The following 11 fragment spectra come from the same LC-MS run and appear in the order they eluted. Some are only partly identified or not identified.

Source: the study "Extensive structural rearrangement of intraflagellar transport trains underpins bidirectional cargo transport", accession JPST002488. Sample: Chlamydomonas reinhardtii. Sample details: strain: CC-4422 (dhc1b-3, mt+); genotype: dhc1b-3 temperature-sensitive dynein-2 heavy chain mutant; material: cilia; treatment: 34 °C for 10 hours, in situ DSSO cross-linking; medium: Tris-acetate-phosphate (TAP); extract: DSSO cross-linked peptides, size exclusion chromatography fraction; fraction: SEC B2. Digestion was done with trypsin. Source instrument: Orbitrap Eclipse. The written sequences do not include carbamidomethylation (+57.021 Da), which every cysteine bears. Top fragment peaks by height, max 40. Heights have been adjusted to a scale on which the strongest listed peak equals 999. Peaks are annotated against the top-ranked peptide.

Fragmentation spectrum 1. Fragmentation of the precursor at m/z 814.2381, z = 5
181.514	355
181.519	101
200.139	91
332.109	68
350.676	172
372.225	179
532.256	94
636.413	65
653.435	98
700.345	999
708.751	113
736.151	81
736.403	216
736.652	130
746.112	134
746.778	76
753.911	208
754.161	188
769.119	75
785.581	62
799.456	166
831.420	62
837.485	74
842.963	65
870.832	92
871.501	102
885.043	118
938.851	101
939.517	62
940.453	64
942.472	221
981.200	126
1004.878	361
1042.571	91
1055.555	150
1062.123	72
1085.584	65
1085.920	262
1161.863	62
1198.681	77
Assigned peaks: [(372.225, "y3 +PQK"), (532.256, "y4 +C"), (700.345, "y6 +PA"), (350.676, "y6++"), (942.472, "y8 +EL"), (1055.555, "y9 +L"), (200.139, "b2 +AK"), (653.435, "b6"), (885.043, "b17++"), (1062.123, "b21++"), (746.112, "b22+++ +L"), (1198.681, "b23++ +C"), (799.456, "b23+++"), (870.832, "b25+++ +IT"), (981.200, "b28+++ +SDE"), (1004.878, "b29+++ +A"), (1042.571, "b30+++ +L"), (1085.584, "b31+++ +E"), (636.413, "b6-NH3"), (332.109, "internal-SDE")]
Putative peptide: AKNILIAVGGKPHKLDIPGAELCITSDEALELPACPQK (90%)
Formula: C179H300N48O55S2
Calculated mass: 4066.1595 Da
Share of listed intensity explained: 58%
Organism: Chlamydomonas reinhardtii

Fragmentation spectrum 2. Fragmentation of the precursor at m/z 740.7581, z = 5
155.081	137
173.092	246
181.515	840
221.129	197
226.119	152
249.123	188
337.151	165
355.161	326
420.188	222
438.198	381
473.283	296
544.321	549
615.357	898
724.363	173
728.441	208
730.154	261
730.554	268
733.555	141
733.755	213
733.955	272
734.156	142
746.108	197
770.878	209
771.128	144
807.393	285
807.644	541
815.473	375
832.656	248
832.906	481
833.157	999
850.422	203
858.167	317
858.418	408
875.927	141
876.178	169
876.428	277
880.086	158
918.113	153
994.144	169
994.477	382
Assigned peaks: [(473.283, "y4"), (544.321, "y5 +A"), (615.357, "y6 +A"), (728.441, "y7 +L"), (815.473, "y8 +S"), (994.477, "y18++"), (994.144, "y27+++"), (355.161, "b4-H2O"), (173.092, "a2")]
Putative peptide: EAATTFVTELTSGKEFMADHKEGQM(ox)ESLAANIAR (50%); else EAATTFVTELTSGKEFM(ox)ADHKEGQMESLAANIAR (10%)

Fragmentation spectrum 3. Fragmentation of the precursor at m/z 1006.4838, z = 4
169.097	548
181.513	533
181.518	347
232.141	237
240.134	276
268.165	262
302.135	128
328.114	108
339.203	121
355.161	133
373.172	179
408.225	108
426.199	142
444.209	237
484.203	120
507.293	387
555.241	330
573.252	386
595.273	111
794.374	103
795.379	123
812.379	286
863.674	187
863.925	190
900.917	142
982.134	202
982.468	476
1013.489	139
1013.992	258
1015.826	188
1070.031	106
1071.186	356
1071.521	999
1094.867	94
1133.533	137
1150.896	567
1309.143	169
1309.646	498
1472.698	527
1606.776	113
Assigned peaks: [(232.141, "y2 +GR"), (794.374, "y7"), (1133.533, "y10 +HTT"), (900.917, "y17++"), (1013.489, "y19++ +PK"), (1070.031, "y20++ +L"), (1309.143, "y24++"), (1472.698, "y27++ +PDD"), (982.134, "y27+++"), (1071.186, "y30+++ +PAV"), (1094.867, "y31+++ +A"), (1150.896, "y33+++ +PA"), (373.172, "b4"), (444.209, "b5 +A"), (573.252, "b6 +E"), (812.379, "b9 +PAA"), (355.161, "b4-H2O"), (426.199, "b5-H2O"), (555.241, "b6-H2O"), (1606.776, "b32-NH3++"), (169.097, "internal-PA"), (240.134, "internal-PAA"), (268.165, "internal-PAV"), (302.135, "internal-AET"), (328.114, "internal-PDD"), (339.203, "internal-APAV"), (408.225, "internal-PAAPA"), (507.293, "internal-PAAPAV"), (595.273, "internal-PAVPDD"), (982.468, "y27+++ isotope"), (1013.992, "y19++ isotope"), (1071.521, "y30+++ isotope"), (1309.646, "y24++ isotope")]
Putative peptide: AAETAEPAAPAVPDDPYAFLPKPDANNGVHTTVNFSDGR (90%)
Formula: C177H264N48O60
Calculated mass: 4021.9082 Da
Share of listed intensity explained: 84%
Organism: Chlamydomonas reinhardtii

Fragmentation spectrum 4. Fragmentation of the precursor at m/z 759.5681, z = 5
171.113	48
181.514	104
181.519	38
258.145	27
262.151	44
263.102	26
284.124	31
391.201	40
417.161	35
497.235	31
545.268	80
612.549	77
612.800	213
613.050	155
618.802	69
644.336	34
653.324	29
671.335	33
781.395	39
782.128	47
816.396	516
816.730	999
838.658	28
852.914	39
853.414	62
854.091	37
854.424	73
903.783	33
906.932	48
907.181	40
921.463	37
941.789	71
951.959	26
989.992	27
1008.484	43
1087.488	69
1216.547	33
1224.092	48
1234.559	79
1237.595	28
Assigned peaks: [(262.151, "y2 +SR"), (545.268, "y5 +GPE"), (644.336, "y6 +V"), (781.395, "y7 +H"), (618.802, "y12++"), (1224.092, "y22++"), (816.396, "y22+++"), (854.091, "y23+++ +I"), (171.113, "b2 +GL"), (258.145, "b3 +S"), (671.335, "b8"), (1087.488, "b12"), (1234.559, "b13 +F"), (853.414, "b24+++"), (497.235, "b6-H2O"), (653.324, "b8-H2O"), (1216.547, "b13-H2O"), (284.124, "internal-PAD"), (417.161, "internal-TAED"), (816.730, "y22+++ isotope"), (854.424, "y23+++ isotope")]
Putative peptide: GLSEGAGVTAEDFIPADWHSKFELPTGAEHVGPESR (90%)
Formula: C168H249N45O56
Calculated mass: 3792.8020 Da
Share of listed intensity explained: 68%
Organism: Chlamydomonas reinhardtii

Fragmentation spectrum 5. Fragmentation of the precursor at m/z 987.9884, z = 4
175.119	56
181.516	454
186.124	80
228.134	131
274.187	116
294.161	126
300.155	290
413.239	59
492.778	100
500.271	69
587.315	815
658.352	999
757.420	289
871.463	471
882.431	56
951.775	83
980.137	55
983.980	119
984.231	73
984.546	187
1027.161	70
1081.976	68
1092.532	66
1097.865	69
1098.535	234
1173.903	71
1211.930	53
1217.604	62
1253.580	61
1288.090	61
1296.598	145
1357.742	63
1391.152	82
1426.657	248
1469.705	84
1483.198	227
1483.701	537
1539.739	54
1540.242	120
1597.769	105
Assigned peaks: [(175.119, "y1 +R"), (274.187, "y2 +V"), (587.315, "y5 +PSE"), (294.161, "y5++"), (658.352, "y6 +A"), (757.420, "y7 +V"), (871.463, "y8 +N"), (984.546, "y9 +I"), (492.778, "y9++"), (1357.742, "y12 +PYI"), (300.155, "b3 +ADL"), (413.239, "b4 +L"), (500.271, "b5 +S"), (1296.598, "b24++"), (1426.657, "b26++ +PY"), (1483.198, "b27++ +I"), (1539.739, "b28++ +I"), (1097.865, "b30+++ +NV"), (1288.090, "b24-NH3++"), (186.124, "internal-KG"), (228.134, "internal-IN"), (1483.701, "b27++ isotope"), (1540.242, "b28++ isotope")]
Putative peptide: ADLLSEGSFDEPVKGCDYVIHTASPYIINVAPSEVR (90%)
Formula: C175H270N44O58S
Calculated mass: 3947.9251 Da
Share of listed intensity explained: 75%
Organism: Chlamydomonas reinhardtii

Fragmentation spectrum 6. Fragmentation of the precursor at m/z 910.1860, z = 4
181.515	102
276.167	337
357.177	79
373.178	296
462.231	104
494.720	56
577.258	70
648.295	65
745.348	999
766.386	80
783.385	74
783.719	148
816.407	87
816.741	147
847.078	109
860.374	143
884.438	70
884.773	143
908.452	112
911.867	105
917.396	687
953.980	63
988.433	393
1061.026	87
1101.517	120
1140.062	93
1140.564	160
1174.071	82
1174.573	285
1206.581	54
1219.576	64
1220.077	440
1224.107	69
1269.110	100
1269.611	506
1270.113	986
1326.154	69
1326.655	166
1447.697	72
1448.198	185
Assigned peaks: [(276.167, "y2 +TR"), (462.231, "y4 +AD"), (577.258, "y5 +D"), (648.295, "y6 +A"), (745.348, "y7 +P"), (373.178, "y7++"), (860.374, "y8 +D"), (917.396, "y9 +G"), (988.433, "y10 +A"), (494.720, "y10++"), (1101.517, "y11 +L"), (1219.576, "b22++"), (1269.110, "b23++ +V"), (357.177, "internal-LAGD")]
Putative peptide: VADDPYIHFGDVVQLVHVDTGCVLAGDPADADTR (90%)
Formula: C158H241N43O54S
Calculated mass: 3636.7155 Da
Share of listed intensity explained: 44%
Organism: Chlamydomonas reinhardtii

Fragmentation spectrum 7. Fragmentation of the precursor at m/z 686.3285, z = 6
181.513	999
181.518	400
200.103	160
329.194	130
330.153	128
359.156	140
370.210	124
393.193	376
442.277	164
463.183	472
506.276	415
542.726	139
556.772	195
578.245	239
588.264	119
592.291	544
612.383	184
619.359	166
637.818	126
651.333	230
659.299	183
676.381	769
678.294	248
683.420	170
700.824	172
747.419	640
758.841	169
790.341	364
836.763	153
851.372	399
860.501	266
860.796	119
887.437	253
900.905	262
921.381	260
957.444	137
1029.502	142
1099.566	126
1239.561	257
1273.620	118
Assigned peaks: [(393.193, "y3 +AM(ox)R"), (506.276, "y4 +L"), (619.359, "y5 +I"), (676.381, "y6 +G"), (747.419, "y7 +A"), (860.501, "y8 +L"), (1099.566, "y21++"), (887.437, "y25+++"), (359.156, "b3 +TEQ"), (588.264, "b5 +TQ"), (659.299, "b6 +A"), (790.341, "b7 +M"), (921.381, "b8 +M"), (329.194, "y3-CH4SO"), (442.277, "y4-CH4SO"), (612.383, "y6-CH4SO"), (683.420, "y7-CH4SO"), (1273.620, "y24-NH3++"), (370.210, "internal-AQAV"), (463.183, "internal-PYSD")]
Putative peptide: TEQTQAMMYAQAVPYSDPRPSETAAQDADVLAGILAM(ox)R (90%)
Formula: C174H278N48O61S3
Calculated mass: 4111.9289 Da
Share of listed intensity explained: 51%
Organism: Chlamydomonas reinhardtii

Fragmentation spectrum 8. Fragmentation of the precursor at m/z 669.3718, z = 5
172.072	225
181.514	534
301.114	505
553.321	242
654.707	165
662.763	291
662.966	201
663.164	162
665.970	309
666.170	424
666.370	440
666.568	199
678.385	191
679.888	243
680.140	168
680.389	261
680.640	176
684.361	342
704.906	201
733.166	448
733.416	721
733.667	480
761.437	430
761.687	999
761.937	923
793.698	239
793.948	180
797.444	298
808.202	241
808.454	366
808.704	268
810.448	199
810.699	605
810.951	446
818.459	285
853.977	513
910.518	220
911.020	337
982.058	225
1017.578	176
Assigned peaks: [(553.321, "y4"), (684.361, "y5 +M"), (797.444, "y6 +L"), (818.459, "y15++"), (853.977, "y16++ +A"), (910.518, "y17++ +L"), (654.707, "y19+++ +AA"), (678.385, "y20+++ +A"), (172.072, "b2 +NG"), (301.114, "b3 +E"), (665.970, "precursor-NH3^5"), (666.170, "precursor-NH3^5 isotope"), (666.370, "precursor-NH3^5 2nd isotope"), (666.568, "precursor-NH3^5 3rd isotope"), (911.020, "y17++ isotope")]
Putative peptide: NGELNVEELKALAAALAATRPATAAVLMQHLR (90%)
Formula: C145H248N44O44S
Calculated mass: 3341.8242 Da
Share of listed intensity explained: 34%
Organism: Chlamydomonas reinhardtii

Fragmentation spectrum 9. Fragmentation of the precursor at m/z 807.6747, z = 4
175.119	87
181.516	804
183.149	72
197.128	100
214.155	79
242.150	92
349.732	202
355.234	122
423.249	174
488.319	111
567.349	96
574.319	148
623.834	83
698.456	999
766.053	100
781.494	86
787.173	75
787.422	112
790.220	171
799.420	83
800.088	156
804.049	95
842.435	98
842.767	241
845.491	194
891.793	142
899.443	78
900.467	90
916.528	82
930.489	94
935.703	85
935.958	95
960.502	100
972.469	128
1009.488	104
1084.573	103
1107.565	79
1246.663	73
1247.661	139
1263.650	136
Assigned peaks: [(175.119, "y1 +R"), (488.319, "y4 +SLI"), (698.456, "y6 +PI"), (349.732, "y6++"), (845.491, "y7 +M(ox)"), (423.249, "y7++"), (916.528, "y8 +A"), (242.150, "b2 +QL"), (355.234, "b3 +I"), (1107.565, "b9"), (781.494, "y7-CH4SO"), (214.155, "a2"), (567.349, "internal-PKLDL")]
Putative peptide: QLIYFVDDLNMPKLDLYETAM(ox)PISLIR (90%)
Formula: C148H235N33O43S2
Calculated mass: 3226.6658 Da
Share of listed intensity explained: 39%

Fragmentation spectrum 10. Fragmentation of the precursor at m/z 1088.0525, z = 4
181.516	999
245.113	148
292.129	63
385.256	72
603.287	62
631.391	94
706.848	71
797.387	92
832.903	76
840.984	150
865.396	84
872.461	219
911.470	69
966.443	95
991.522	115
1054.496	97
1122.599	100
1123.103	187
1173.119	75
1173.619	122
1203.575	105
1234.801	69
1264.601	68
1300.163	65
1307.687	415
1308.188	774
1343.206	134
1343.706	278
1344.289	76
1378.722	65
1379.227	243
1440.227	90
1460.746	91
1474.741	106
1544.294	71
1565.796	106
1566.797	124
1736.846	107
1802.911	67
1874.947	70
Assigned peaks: [(385.256, "y3 +PIR"), (631.391, "y5 +FV"), (991.522, "y9"), (1565.796, "y14"), (1173.119, "y21++"), (1307.687, "y24++ +PTA"), (1343.206, "y25++ +A"), (1378.722, "y26++ +A"), (911.470, "b8"), (1203.575, "b10 +YE"), (797.387, "b13++ +VQY"), (832.903, "b14++ +A"), (706.848, "b12-H2O++"), (1173.619, "y21++ isotope"), (1308.188, "y24++ isotope"), (1343.706, "y25++ isotope"), (1566.797, "y14 isotope")]
Putative peptide: VRDLQNGQYEVQYAAPTAGPYLIHVAFNELGTSDFVPIR (90%)
Formula: C198H298N52O59
Calculated mass: 4348.1917 Da
Share of listed intensity explained: 46%

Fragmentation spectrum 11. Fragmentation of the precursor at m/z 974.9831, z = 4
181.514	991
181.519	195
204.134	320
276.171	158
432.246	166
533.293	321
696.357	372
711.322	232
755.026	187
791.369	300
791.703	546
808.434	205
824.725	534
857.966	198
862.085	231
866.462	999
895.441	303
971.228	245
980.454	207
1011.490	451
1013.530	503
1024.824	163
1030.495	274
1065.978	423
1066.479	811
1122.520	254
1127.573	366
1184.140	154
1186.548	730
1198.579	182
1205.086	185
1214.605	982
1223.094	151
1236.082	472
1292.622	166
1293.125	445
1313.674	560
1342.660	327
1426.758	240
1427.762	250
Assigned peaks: [(204.134, "y2 +GK"), (432.246, "y4 +DL"), (533.293, "y5 +T"), (696.357, "y6 +Y"), (866.462, "y8 +GL"), (1013.530, "y9 +F"), (1127.573, "y10 +N"), (1214.605, "y11 +S"), (1313.674, "y12 +V"), (1426.758, "y13 +L"), (276.171, "b2 +FK"), (1065.978, "b18++"), (1122.520, "b19++ +L"), (1186.548, "b20++ +Q"), (791.369, "b20+++"), (1236.082, "b21++ +V"), (1292.622, "b22++ +L"), (862.085, "b22+++"), (791.703, "b20+++ isotope"), (1066.479, "b18++ isotope"), (1293.125, "b22++ isotope"), (1427.762, "y13 isotope")]
Putative peptide: FKGEM(ox)ITEQDMFRDTIGDLQVLVSNFGLYTDLGK (55%); else FKGEMITEQDM(ox)FRDTIGDLQVLVSNFGLYTDLGK (35%)
Organism: Chlamydomonas reinhardtii